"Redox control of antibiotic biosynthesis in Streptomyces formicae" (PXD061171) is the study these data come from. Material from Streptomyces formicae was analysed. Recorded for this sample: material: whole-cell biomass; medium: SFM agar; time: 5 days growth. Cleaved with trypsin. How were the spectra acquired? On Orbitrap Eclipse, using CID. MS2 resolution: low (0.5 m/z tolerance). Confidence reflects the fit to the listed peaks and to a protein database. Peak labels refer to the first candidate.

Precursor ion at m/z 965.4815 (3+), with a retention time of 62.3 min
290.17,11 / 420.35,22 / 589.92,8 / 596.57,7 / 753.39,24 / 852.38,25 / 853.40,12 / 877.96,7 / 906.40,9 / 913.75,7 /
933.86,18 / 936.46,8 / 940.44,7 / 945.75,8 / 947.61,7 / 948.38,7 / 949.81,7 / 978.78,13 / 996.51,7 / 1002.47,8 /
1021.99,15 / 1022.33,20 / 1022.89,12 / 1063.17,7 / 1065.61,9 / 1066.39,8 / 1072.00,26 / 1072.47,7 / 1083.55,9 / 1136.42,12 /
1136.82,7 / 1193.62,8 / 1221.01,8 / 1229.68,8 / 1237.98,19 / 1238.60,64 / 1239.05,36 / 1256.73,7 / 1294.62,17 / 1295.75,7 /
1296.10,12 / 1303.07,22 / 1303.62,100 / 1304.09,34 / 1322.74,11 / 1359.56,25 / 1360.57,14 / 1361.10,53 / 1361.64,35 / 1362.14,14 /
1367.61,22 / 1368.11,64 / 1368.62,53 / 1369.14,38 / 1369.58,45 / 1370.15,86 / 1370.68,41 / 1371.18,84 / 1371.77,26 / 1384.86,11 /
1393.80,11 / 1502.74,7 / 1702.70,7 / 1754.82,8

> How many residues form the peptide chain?
The peptide has 21 residues.

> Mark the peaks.
b19^2+ = 1303.62; y20^2+ = 1238.60; b20^2+ = 1361.10; y17^2+ = 1072.00; b5 = 852.38; b4 = 753.39; b1 = 420.35; y16^2+ = 1022.33; b19-H2O^2+ or b19-NH3^2+ = 1294.62; y15^2+ = 978.78; y18^2+ = 1136.42; b5 13C = 853.40; y8 = 1322.74; y9 = 1393.80; y2 = 290.17; y13^2+ or b15-H2O^2+ = 906.40; b8 = 1083.55; y6 = 1065.61; y5 = 936.46; y7 = 1193.62; y12 = 1754.82; y12^2+ = 877.96; b7 = 996.51; a3 = 596.57

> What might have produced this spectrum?
#1 (+304.21)-DGFEVSGSGPYTAEQEVK(+304.21)DDR, 0.99

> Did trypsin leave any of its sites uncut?
No cut occurred after K18, so the count is 1.